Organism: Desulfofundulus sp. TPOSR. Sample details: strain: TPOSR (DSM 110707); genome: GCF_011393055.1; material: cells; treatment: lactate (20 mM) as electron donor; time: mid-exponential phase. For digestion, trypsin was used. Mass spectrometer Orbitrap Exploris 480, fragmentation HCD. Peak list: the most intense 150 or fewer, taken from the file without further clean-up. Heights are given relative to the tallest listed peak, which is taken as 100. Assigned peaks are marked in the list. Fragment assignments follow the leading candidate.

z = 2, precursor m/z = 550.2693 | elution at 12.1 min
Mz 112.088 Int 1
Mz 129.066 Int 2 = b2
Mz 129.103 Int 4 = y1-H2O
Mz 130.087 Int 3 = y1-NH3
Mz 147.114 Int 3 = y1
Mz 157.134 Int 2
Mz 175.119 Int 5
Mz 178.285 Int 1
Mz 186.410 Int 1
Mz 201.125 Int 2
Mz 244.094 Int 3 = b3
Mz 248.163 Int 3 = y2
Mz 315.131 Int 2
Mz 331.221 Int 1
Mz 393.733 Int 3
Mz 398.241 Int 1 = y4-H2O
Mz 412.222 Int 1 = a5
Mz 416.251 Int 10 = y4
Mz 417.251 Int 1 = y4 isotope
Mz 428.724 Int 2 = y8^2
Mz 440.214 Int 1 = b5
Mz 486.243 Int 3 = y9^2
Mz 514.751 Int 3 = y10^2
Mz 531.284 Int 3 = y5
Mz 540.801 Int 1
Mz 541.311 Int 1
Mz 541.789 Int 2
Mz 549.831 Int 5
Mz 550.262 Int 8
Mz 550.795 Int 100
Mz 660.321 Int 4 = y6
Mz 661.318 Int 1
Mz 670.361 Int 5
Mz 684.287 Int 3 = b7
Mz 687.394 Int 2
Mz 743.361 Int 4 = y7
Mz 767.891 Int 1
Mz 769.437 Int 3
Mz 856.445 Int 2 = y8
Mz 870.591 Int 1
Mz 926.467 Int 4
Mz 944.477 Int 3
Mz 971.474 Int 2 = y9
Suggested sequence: AGDIT(-h2o)EDPATK - probable, 85%
PTMs: dehydration on T5; Chemical formula: C46H74N12O19; Calculated mass: 1098.5193 Da; Precursor mass error: +4.3 ppm